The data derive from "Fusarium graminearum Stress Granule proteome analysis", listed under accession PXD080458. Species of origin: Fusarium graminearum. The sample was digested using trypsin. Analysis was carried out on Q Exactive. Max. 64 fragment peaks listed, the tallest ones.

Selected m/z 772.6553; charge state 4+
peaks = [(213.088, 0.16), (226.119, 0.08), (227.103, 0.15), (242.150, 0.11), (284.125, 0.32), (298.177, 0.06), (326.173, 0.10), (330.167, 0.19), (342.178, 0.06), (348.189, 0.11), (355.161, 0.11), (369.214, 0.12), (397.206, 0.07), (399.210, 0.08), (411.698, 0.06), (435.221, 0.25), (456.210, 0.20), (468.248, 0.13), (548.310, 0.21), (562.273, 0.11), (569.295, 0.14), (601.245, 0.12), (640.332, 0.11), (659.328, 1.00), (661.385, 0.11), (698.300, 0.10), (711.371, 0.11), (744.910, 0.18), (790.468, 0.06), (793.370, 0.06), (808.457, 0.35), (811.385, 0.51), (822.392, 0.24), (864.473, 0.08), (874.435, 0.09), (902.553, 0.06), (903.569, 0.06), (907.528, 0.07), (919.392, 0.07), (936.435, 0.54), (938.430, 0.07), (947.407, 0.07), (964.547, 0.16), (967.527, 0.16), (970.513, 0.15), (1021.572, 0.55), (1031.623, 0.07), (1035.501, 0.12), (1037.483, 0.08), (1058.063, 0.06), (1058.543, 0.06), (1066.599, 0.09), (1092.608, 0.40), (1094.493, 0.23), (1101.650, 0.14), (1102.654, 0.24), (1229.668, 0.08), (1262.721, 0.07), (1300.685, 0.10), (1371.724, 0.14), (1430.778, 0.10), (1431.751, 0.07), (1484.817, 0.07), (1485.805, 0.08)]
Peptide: TPQEIAAYVSTLRPSIPDIVNYPYSHR, probability 0.99
Share of listed intensity explained: 38%; Cleavages seen: 15 of 26; Protein match: Cytochrome b561 domain-containing protein (FUG_LOCUS35118, A0A4E9D2Q4); Location: 877-903; Residues whose order the peaks leave open: T1-E4, S10-R13, P14-I16, P17-D18, S25-R27
Peaks accounted for: 298.18 = int(PSI); 326.17 = int(IPD); 330.17 = y5++; 355.16 = int(PQE); 399.21 = y3; 411.70 = y6++; 456.21 = b4; 468.25 = int(PQEI); 562.27 = y4; 569.30 = b5; 640.33 = b6; 659.33 = y5; 711.37 = b7; 822.39 = y6; 864.47 = b16++; 874.44 = b8; 936.44 = y7; 970.51 = b18++; 1035.50 = y8; 1058.06 = y18++; 1430.78 = b13